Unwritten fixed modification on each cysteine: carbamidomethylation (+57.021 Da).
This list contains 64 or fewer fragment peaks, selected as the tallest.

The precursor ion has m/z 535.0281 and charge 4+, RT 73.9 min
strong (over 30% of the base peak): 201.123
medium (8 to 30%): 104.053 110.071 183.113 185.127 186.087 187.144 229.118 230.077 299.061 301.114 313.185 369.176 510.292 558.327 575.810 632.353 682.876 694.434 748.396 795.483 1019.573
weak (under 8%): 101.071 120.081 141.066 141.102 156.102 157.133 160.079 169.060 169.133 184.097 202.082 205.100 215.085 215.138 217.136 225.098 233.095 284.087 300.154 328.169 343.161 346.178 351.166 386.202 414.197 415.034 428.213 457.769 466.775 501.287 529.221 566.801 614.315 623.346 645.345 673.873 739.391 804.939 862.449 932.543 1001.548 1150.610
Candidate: DLANDIMTLMSHTK[Label:13C(6)15N(2)]PYIR[Label:13C(6)15N(4)]
Posterior probability: 0.99
Lower-ranked matches: none close
Modified residues: a heavy SILAC label on K14 and a heavy SILAC label on R18 | Molecular formula: C80[13C]12H151N19[15N]6O28S2 | Calculated mass: 2136.0826 Da | Intensity explained: 80% | Bond coverage: 14 of 17 | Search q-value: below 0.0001 | Protein's organism: Homo sapiens | Residues the ladder does not order: D1-L2, P15-I17
Fragment ions: y1 +R[Label:13C(6)15N(4)] = 185.13 | y4 +PYI = 558.33 | y5 +K[Label:13C(6)15N(2)] = 694.43 | y6 +T = 795.48 | y7 +H = 932.54 | y7 2+ = 466.78 | y8 +S = 1019.57 | y8 2+ = 510.29 | y9 +M = 1150.61 | y9 2+ = 575.81 | y10 2+ +L = 632.35 | y11 2+ +T = 682.88 | y12 2+ +M = 748.40 | y13 2+ +I = 804.94 | y14 2+ +D = 862.45 | b2 +DL = 229.12 | b3 +A = 300.15 | b4 +N = 414.20 | b5 +D = 529.22 | y7-H2O 2+ = 457.77 | y8-H2O 2+ = 501.29 | y9-H2O 2+ = 566.80 | y10-H2O 2+ = 623.35 | y11-H2O 2+ = 673.87 | y12-H2O 2+ = 739.39 | a2 = 201.12 | a4 = 386.20 | AN internal = 186.09 | TL-CO internal = 187.14 | ND-CO internal = 202.08 | MT-CO internal = 205.10 | MT-H2O internal = 215.09 | TL internal = 215.14 | SH internal = 225.10 | ND internal = 230.08 | MT internal = 233.10 | AND internal = 301.11 | IMT-H2O internal = 328.17 | NDI internal = 343.16 | IMT internal = 346.18 | imm. M = 104.05 | imm. H = 110.07

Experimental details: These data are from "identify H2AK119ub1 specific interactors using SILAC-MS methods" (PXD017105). Organism of origin: Homo sapiens. Sample conditions: strain: HEK293T; material: nuclear extract pull-down; extract: mononucleosome pull-down, in-gel digest; bait: H2AK119ub1 mononucleosome and unmodified H2A mononucleosome mixed. Proteolytic enzyme: trypsin. MS instrument: Q Exactive | fragmentation: HCD.